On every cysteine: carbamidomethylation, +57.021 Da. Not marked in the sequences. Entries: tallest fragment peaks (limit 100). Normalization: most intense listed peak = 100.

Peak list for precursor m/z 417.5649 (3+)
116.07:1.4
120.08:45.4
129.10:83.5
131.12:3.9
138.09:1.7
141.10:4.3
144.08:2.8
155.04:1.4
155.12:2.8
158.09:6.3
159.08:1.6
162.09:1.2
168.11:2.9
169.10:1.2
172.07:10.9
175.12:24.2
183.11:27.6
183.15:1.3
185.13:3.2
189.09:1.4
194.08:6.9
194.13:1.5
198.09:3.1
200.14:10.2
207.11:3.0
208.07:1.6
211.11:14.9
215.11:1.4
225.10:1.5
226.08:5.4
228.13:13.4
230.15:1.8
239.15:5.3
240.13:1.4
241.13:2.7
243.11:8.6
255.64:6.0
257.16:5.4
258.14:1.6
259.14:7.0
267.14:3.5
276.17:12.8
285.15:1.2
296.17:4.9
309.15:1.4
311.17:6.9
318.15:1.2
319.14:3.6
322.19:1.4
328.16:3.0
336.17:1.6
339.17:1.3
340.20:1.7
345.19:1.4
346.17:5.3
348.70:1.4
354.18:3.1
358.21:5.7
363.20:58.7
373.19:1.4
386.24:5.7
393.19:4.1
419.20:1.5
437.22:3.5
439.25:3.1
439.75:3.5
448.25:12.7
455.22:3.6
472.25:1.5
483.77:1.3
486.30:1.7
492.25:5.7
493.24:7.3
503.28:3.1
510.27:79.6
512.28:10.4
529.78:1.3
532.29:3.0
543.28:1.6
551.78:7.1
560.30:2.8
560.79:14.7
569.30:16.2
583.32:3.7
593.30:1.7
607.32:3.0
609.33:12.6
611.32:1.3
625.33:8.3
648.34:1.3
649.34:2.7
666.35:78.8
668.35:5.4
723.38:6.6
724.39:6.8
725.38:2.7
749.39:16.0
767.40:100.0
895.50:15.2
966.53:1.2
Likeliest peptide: LNGAKTGVFSTR
Estimated probability: 99%
Molecular formula: C54H91N17O17
Mass error: -4.0 ppm
Share of listed intensity explained: 72%
Cleavages seen: 11 of 11
From protein: tRNA (adenine(37)-N6)-methyltransferase (TRMO, Q9BU70)
Precursor neutral mass: 1249.673 Da
Order not fixed by the main ion series: none
Matched peaks: 767.40 -> y7 | 510.27 -> y4 | 666.35 -> y6 | 363.20 -> y3 | 120.08 -> imm(F) | 175.12 -> y1 | 569.30 -> y11(2+) | 749.39 -> y7-18 | 895.50 -> y8 | 211.11 -> b2-17 | 560.79 -> y11-17(2+) | 228.13 -> b2 | 276.17 -> y2 | 448.25 -> y8(2+) | 609.33 -> y5 | 172.07 -> NG internal | 512.28 -> y10(2+) | 200.14 -> a2 | 243.11 -> NGA internal | 625.33 -> b7-17 | 493.24 -> y4-17 | 259.14 -> y2-17 | 724.39 -> b8-17 | 158.09 -> y1-17 | 255.64 -> y4(2+) | 492.25 -> y4-18 | 358.21 -> GAKT internal | 386.24 -> KTGV internal | 257.16 -> a3 | 346.17 -> y3-17 | 267.14 -> b3-18 | 503.28 -> y10-18(2+) | 439.25 -> y8-18(2+) | 144.08 -> NG-28 internal | 560.30 -> y11-18(2+) | 230.15 -> KT internal | 258.14 -> TGV internal | 159.08 -> TG internal | 240.13 -> TGV-18 internal | 189.09 -> ST internal | 345.19 -> y3-18 | 529.78 -> b11-18(2+) | 648.34 -> y6-18 | 339.17 -> b4-17 | 483.77 -> y9(2+) | 285.15 -> b3 | 966.53 -> y9

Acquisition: The sample originates from Homo sapiens. Digested with trypsin. Fragmentation type: HCD.